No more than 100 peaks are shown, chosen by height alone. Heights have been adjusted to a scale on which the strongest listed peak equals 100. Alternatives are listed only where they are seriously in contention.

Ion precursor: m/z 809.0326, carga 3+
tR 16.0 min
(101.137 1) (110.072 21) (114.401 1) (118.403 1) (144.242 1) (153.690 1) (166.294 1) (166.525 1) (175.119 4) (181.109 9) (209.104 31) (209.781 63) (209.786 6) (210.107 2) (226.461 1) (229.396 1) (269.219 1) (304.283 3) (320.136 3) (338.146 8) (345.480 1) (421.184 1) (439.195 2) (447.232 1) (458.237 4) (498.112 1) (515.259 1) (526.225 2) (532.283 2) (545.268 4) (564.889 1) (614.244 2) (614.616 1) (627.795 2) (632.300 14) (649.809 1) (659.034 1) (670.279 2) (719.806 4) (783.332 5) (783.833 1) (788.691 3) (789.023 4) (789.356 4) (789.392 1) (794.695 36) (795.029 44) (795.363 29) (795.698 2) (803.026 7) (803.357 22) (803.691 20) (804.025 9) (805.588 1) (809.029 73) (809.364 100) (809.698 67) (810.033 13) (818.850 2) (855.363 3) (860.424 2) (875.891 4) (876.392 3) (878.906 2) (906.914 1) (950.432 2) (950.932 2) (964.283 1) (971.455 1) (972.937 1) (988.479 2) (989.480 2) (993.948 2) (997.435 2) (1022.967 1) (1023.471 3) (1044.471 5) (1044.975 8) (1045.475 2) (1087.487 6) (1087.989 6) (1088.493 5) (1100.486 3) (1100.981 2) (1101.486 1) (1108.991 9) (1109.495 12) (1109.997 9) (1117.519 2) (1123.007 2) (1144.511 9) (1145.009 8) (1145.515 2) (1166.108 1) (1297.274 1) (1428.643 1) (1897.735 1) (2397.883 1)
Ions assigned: 175.119 (y1), 458.237 (y4), 545.268 (y5), 632.300 (y6), 789.392 (y7), 860.424 (y8), 988.479 (y9), 1117.519 (y10), 627.795 (y11^2), 1428.643 (y13), 906.914 (y18^2), 950.432 (y19^2), 993.948 (y20^2), 1044.471 (y21^2), 1108.991 (y22^2), 1144.511 (y23^2), 209.104 (b2), 338.146 (b3), 439.195 (b4), 526.225 (b5), 670.279 (b7), 855.363 (b9), 997.435 (b11), 783.332 (b16^2), 818.850 (b17^2), 971.455 (y9-NH3), 320.136 (b3-H2O), 421.184 (b4-H2O), 181.109 (a2), 803.026 (precursor-H2O^3), 803.357 (precursor-NH3^3), 809.029 (precursor^3), 110.072 (imm H), 210.107 (b2 iso1), 783.833 (b16^2 iso1), 803.691 (precursor-NH3^3 iso1), 804.025 (precursor-NH3^3 iso2), 809.364 (precursor^3 iso1), 809.698 (precursor^3 iso2), 810.033 (precursor^3 iso3), 950.932 (y19^2 iso1), 989.480 (y9 iso1), 1044.975 (y21^2 iso1), 1045.475 (y21^2 iso2), 1109.495 (y22^2 iso1), 1109.997 (y22^2 iso2), 1145.009 (y23^2 iso1), 1145.515 (y23^2 iso2)
Call: HAETSSGGQAASSHEQAR(cit)SSPGER - very high
Mods: citrullination on R18
Molecular formula: C94H149N35O41
Precursor error: +4.5 ppm
Matched intensity: 66%
Taxon: Homo sapiens
Residues whose order the peaks leave open: G8-Q9, P21-E23

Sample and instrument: In terms of species, the sample is from Homo sapiens. Recorded for this sample: strain: U2OS; material: cells; extract: SUMO-modified peptides enriched; method: Q Exactive HF, fractionated; fraction: fraction 1. These are HCD spectra.